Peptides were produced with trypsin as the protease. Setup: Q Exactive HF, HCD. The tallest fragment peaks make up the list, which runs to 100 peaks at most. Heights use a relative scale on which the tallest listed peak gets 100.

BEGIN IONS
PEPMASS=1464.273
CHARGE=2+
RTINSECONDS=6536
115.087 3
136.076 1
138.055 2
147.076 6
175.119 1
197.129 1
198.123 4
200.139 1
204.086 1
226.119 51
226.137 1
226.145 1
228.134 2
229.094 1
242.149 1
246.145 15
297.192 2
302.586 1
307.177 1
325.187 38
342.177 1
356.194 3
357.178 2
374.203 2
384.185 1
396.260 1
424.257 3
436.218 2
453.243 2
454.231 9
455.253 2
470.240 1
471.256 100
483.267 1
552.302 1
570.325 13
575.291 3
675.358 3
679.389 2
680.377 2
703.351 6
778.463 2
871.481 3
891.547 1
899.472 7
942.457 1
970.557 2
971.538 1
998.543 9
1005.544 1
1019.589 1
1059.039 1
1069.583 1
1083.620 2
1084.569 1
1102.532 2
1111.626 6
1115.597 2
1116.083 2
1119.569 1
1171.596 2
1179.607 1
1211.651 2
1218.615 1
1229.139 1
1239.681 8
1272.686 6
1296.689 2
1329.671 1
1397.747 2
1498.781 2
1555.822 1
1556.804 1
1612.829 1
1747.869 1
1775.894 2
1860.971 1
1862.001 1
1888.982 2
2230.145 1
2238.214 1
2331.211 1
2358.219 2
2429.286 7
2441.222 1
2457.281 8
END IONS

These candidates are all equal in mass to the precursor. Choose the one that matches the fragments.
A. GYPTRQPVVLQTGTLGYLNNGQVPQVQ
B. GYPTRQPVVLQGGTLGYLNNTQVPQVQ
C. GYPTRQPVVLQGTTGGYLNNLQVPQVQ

C: GYPTRQPVVLQGTTGGYLNNLQVPQVQ. Ion types: b and y; matched: 19 for A, 18 for B and 25 for C.

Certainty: firm
Peak assignments: 147.08 [y1]; 246.15 [y2]; 374.20 [y3]; 471.26 [y4]; 570.33 [y5]; 575.29 [b5]; 703.35 [b6]; 899.47 [b8]; 998.54 [b9]; 1111.63 [b10]; 1239.68 [b11]; 1296.69 [b12]; 1397.75 [b13]; 1498.78 [b14]; 1555.82 [b15]; 1612.83 [b16]; 1775.89 [b17]; 1888.98 [b18]; 1059.04 [b20 2+]; 2230.15 [b21]; 1115.60 [b21 2+]; 2358.22 [b22]; 1179.61 [b22 2+]; 2457.28 [b23]; 1229.14 [b23 2+]; 228.13 [y2-H2O]; 356.19 [y3-H2O]; 357.18 [y3-NH3]; 453.24 [y4-H2O]; 454.23 [y4-NH3]; 675.36 [a6]; 871.48 [a8]; 1083.62 [a10]; 2429.29 [a23]; 197.13 [int. PV]; 198.12 [int. QP-CO]; 226.12 [int. QP]; 229.09 [int. NN]; 242.15 [int. LQ]; 325.19 [int. QPV]; 342.18 [int. LNN]; 424.26 [int. QPVV]; 483.27 [int. PTRQ]; 679.39 [int. PTRQPV]; 136.08 [imm Y]